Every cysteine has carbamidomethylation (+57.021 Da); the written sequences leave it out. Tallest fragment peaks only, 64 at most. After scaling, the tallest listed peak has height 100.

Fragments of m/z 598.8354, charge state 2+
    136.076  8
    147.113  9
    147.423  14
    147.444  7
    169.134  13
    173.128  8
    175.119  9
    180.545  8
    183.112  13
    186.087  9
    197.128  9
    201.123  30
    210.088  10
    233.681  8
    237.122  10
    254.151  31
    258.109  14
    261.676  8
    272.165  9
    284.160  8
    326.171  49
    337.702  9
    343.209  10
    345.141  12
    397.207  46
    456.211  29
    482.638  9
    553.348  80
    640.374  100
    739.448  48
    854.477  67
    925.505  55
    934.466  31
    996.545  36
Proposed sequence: LSAADVSPIAPR (prob. 99%)
Modifications: none | Precursor mass error: +0.1 ppm | Explained intensity: 65% | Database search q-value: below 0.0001 | From protein: Serine/arginine repetitive matrix protein 2-like (LOC113508830, A0A7E5X5N9) | Measured neutral mass: 1195.656 Da | Order taken from the database: L1-S2, A4-D5, P8-I9
Fragment matches: 173.128 a2 | 175.119 y1 | 183.112 b2-H2O | 201.123 b2 | 254.151 b3-H2O | 258.109 internal AAD | 272.165 b3 | 284.160 internal VSP | 343.209 y3 | 345.141 internal SAAD | 553.348 y5 | 640.374 y6 | 739.448 y7 | 854.477 b9 | 925.505 b10 | 996.545 y10

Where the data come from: Organisms in this study: Spodoptera frugiperda and Trichoplusia ni. Recorded for this sample: strain: High Five; material: cells; extract: tryptic peptides, high pH reversed-phase prefractionated; method: MaxQuant Andromeda peak list, HCD FTMS. Proteolysis was carried out with trypsin. The software merged each recognised isotope cluster into one peak at charge 1.